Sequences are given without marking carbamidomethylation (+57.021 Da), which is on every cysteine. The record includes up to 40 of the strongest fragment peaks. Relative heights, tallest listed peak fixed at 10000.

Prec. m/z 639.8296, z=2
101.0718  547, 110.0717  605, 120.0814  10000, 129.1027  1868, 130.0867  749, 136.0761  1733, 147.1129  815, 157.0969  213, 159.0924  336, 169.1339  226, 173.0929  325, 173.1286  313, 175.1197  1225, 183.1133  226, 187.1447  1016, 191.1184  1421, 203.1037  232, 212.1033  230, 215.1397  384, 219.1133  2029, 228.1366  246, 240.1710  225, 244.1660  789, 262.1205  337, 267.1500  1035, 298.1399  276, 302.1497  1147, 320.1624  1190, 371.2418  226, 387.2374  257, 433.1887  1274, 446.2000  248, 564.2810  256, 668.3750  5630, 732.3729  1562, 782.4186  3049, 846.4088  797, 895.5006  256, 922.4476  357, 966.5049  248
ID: FATINPAEIM(+15.99)R (prob. 0.99)
PTMs: oxidation on M10
Chemical formula: C56H91N15O17S
Theoretical neutral mass: 1277.6438 Da
Bond coverage: 6 of 10
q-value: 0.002
Source protein: N-acetylglucosamine-6-phosphate deacetylase (nagA, A0A0B7H168)
Residues: 342-352
Residues the ladder does not order: F1-A2, P6-A7, E8-M10
Fragment assignments:
101.0718  547 unknown, 110.0717  605 unknown, 120.0814  10000 immonium F, 129.1027  1868 unknown, 130.0867  749 unknown, 136.0761  1733 unknown, 147.1129  815 unknown, 157.0969  213 unknown, 159.0924  336 unknown, 169.1339  226 unknown, 173.0929  325 AT internal, 173.1286  313 unknown, 175.1197  1225 y1, 183.1133  226 unknown, 187.1447  1016 TI-CO internal, 191.1184  1421 a2, 203.1037  232 unknown, 212.1033  230 NP internal, 215.1397  384 TI internal, 219.1133  2029 b2, 228.1366  246 IN internal, 240.1710  225 unknown, 244.1660  789 unknown, 262.1205  337 unknown, 267.1500  1035 unknown, 298.1399  276 PAE internal, 302.1497  1147 b3-H2O, 320.1624  1190 b3, 371.2418  226 y3-CH4SO, 387.2374  257 unknown, 433.1887  1274 unknown, 446.2000  248 unknown, 564.2810  256 y4, 668.3750  5630 y6-CH4SO, 732.3729  1562 y6, 782.4186  3049 y7-CH4SO, 846.4088  797 y7, 895.5006  256 y8-CH4SO, 922.4476  357 unknown, 966.5049  248 unknown

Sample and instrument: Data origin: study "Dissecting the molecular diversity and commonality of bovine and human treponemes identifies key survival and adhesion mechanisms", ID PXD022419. Conditions of this sample: material: cell pellet. Digested with trypsin. The mass spectrometer was Q Exactive.